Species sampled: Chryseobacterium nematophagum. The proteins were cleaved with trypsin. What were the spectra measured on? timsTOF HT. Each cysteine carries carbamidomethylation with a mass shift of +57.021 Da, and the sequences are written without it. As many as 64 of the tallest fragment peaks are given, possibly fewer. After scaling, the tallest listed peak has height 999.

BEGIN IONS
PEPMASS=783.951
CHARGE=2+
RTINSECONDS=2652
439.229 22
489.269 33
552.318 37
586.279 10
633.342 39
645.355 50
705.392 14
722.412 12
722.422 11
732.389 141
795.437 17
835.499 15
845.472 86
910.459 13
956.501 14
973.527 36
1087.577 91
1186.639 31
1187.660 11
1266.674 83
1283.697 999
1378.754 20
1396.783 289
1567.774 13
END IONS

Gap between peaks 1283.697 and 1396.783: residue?
They sit 113.086 apart, and that matches leucine or isoleucine (L/I) (residue mass 113.084).

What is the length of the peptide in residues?
15 residues long.

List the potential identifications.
{"VALPVNQLSGVDNLK": "firm, 99%"}

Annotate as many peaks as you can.
  439.23 internal-PVNQ
  489.27 y4
  552.32 internal-PVNQL
  633.34 y12-H2O++
  645.36 y6
  705.39 b7-NH3
  722.42 b7
  732.39 y7
  835.50 b8
  845.47 y8
  956.50 y9-NH3
  973.53 y9
  1087.58 y10
  1186.64 y11
  1266.67 y12-NH3
  1283.70 y12
  1378.75 y13-H2O
  1396.78 y13

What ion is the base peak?
Identity of m/z 1283.697: y12 - the last 12 residues (PVNQLSGVDNLK), charge 1+.

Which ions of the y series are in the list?
y4, y6, y7, y8, y9, y10, y11, y12 and y13.

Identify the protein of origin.
F5/8 type C domain-containing protein (D1632_13725, A0A3M7L7B7), residues 378 to 392.